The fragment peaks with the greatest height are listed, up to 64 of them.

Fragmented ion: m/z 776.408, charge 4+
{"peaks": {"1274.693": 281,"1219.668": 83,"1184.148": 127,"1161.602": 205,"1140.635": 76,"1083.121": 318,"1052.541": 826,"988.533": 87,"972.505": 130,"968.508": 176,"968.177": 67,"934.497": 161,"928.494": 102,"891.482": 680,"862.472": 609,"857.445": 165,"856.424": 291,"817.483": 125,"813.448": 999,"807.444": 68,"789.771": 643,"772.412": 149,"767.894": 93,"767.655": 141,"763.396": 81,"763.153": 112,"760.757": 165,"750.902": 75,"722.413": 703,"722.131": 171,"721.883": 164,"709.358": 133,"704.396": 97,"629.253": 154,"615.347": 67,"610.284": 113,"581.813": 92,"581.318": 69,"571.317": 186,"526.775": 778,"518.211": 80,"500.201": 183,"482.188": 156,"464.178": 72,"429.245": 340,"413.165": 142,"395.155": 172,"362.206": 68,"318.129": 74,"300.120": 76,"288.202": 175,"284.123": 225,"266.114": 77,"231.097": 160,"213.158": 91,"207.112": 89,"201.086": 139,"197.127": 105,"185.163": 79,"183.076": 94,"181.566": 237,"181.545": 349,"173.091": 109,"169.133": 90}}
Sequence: EATESFASDPILYRPVAVALDTK(+57.02)GPEIR (30%) or EATESFASDPILYRPVAVALDTKGPE(+57.02)IR (5%) or anything else (65%)
The peaks do not settle the modification site.
Precursor neutral mass: 3101.603 Da
Interpreted peaks (top candidate):
y22+++: 813.448
y19+++: 722.413
y24+++: 891.482
y21+++: 789.771
y23+++: 862.472
y7++: 429.245
y19++: 1083.121
b3-H2O: 284.123
y5: 571.317
b5-H2O: 500.201
y26+++ isotope: 968.508
y2: 288.202
y20+++: 760.757
y25+++: 934.497
internal TE: 231.097
b4-H2O: 413.165
b2: 201.086
y8: 972.505
y21++: 1184.148
a2: 173.091
internal PV: 197.127
y13-H2O++: 704.396
b2-H2O: 183.076
internal PV-CO: 169.133
y22++: 1219.668
b5: 518.211
internal SDP: 300.120
y20++: 1140.635
internal TES: 318.129
y26+++: 968.177

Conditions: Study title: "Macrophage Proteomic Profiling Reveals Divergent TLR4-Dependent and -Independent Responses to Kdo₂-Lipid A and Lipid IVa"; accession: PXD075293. Origin (species): Mus musculus. The sample: strain: immortalized bone-marrow-derived macrophages (iBMDM); material: cells; genotype: AOAH knockout; treatment: Pam3CSK4 priming then transfected Kdo2-lipid A (double stimulation); time: 6 h priming then 24 h transfection. Enzyme used for proteolysis: trypsin. Acquisition details: instrument LTQ Orbitrap Elite, fragmentation HCD.